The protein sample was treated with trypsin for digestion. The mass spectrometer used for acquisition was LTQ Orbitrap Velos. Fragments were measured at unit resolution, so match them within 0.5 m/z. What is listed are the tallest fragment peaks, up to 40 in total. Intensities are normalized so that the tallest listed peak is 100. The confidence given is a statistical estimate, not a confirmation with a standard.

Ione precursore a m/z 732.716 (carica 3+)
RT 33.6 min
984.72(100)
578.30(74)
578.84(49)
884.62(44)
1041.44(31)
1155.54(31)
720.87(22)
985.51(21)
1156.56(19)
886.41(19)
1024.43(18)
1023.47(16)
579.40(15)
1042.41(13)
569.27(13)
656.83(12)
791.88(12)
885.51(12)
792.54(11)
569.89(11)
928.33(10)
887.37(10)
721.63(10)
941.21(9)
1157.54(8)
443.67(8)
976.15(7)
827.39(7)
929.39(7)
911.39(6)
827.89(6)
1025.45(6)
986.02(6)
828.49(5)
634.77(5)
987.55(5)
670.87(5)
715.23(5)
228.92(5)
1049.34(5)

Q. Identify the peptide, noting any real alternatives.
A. {"VESLNANEAIPATPTSIHFGK": "confident"}

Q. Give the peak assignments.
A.
  228.92 b2
  443.67 y8(2+)
  569.27 y11-H2O(2+)
  569.89 b11(2+)
  578.30 y11(2+)
  634.77 y12(2+)
  656.83 y19(3+)
  791.88 y15(2+)
  827.39 y16(2+)
  884.62 y17(2+)
  886.41 y8
  887.37 y8+i
  911.39 b9-NH3
  928.33 b9
  929.39 b9+i
  941.21 y18(2+)
  984.72 y19(2+)
  987.55 y9
  1023.47 b10-H2O
  1024.43 b10-NH3
  1041.44 b10
  1042.41 b10+i
  1049.34 y20(2+)
  1155.54 y11
  1156.56 y11+i

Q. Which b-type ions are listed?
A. b2, b9, b10 and b11.

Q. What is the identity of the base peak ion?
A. m/z 984.72, ion y19(2+), the last 19 residues (SLNANEAIPATPTSIHFGK), charge 2+.

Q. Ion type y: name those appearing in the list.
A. y8, y9, y11, y12, y15, y16, y17, y18, y19 and y20.

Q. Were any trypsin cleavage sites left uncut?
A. No missed sites.